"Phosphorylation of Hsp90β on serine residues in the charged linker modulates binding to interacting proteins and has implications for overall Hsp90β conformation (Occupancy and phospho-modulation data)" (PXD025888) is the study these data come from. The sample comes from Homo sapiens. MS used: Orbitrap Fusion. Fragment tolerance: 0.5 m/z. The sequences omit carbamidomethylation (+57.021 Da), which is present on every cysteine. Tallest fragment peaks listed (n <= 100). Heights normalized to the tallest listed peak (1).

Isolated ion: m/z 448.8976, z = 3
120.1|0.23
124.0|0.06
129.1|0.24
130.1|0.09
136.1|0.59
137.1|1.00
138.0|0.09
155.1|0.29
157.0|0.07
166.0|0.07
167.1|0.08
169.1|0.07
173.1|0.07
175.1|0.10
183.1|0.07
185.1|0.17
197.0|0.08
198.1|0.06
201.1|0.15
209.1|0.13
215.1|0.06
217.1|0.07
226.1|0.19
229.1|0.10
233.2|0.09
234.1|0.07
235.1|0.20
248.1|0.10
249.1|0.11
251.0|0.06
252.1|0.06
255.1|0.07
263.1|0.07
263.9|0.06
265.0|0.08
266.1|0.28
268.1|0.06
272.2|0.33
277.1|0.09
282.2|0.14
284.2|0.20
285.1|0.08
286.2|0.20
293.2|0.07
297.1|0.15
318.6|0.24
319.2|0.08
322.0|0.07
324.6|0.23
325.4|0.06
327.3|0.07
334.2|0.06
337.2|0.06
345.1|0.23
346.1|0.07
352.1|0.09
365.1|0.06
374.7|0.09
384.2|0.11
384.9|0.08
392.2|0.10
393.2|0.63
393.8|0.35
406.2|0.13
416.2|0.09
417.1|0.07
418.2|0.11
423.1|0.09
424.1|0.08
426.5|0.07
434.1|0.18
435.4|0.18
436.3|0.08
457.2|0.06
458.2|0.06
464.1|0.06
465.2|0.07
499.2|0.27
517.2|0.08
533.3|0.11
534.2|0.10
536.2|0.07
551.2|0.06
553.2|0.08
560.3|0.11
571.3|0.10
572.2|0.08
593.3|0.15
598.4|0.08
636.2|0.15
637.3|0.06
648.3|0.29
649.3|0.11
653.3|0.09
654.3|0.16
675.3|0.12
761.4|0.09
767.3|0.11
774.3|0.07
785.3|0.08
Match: HPQAHVDIYEK[+8.0142] 99%
Modified residues: a heavy SILAC label on K11
Formula: C54[13C]6H89N15[15N]2O18
Mass error: -0.3 ppm
Share of listed intensity explained: 31%
Protein: NADPH:adrenodoxin oxidoreductase, mitochondrial (FDXR, P22570)
Taxon: Homo sapiens
Stretches of unproven order: H1-P2, Q3-A4, I8-Y9
Assigned peaks: 137.1 = y1-H2O; 393.2 = b7^2; 136.1 = immonium Y; 155.1 = y1; 345.1 = b3-H2O; 235.1 = b2; 284.2 = y2; 286.2 = b5^2; 434.1 = b4; 675.3 = y5; 560.3 = y4; 571.3 = b5; 416.2 = b4-H2O; 785.3 = b7; 774.3 = y6